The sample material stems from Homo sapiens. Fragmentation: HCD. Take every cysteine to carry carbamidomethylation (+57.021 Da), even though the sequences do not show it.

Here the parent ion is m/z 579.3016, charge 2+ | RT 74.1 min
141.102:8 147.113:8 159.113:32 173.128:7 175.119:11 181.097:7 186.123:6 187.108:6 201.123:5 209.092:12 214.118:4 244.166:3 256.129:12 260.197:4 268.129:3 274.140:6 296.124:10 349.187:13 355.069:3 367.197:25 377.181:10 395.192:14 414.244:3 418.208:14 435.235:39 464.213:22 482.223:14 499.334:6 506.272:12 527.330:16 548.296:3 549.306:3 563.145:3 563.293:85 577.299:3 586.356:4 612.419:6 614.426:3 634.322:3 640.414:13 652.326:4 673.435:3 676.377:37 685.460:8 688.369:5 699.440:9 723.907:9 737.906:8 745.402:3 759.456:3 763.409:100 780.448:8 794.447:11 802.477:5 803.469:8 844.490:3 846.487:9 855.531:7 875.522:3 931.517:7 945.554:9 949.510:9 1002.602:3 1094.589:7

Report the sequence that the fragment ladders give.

With a charge of 2+, the precursor at m/z 579.3016 amounts to 1156.589 Da as a neutral molecule.

The y series is read from the C-terminus and starts from water plus a proton (19.018):
y1 175.119: +156.101 = R
y3 435.235: +260.116 = a gap that could be L/I + M(+15.99), or P + Y
y4 506.272: +71.037 = A
y5 563.293: +57.021 = G
y6 676.377: +113.084 = L/I
y7 763.409: +87.032 = S
y9 949.510: +186.101 = a gap that could be S + V
From the final y ion to the full peptide (MH+): 208.09 = a gap that could be A + H

Reading from the N-terminal end, the b series starts at a proton (1.007):
b2 209.092: +208.085 = a gap that could be A + H
b3 296.124: +87.032 = S
b4 395.192: +99.068 = V
b5 482.223: +87.031 = S
b7 652.326: +170.103 = a gap that could be A + V, or G + L/I

These steps get as far as <gap 208.085>SVSLGA<gap 260.116>R, leaving the gaps open. Any L could be I.

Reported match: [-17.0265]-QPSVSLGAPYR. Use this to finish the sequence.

- [-17.0265]-QP: calculated 208.085, observed 208.085
- PY: calculated 260.116, observed 260.116
The whole peptide comes to 1156.588 Da, against 1156.589 measured.

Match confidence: 99%
Ion assignments: internal SV-CO (159.113), internal SL-CO (173.128), y_1 (175.119), a_2 (181.097), internal SV (187.108), internal SL (201.123), b_2 (209.092), internal SVS-H2O (256.129), a_3 (268.129), internal SVS (274.140), b_3 (296.124), a_4 (367.197), b_4-H2O (377.181), b_4 (395.192), y_3-NH3 (418.208), y_3 (435.235), b_5-H2O (464.213), b_5 (482.223), y_4 (506.272), y_5 (563.293), b_6-H2O (577.299), b_7-H2O (634.322), b_7 (652.326), y_6 (676.377), y_7-H2O (745.402), y_7 (763.409), y_9 (949.510)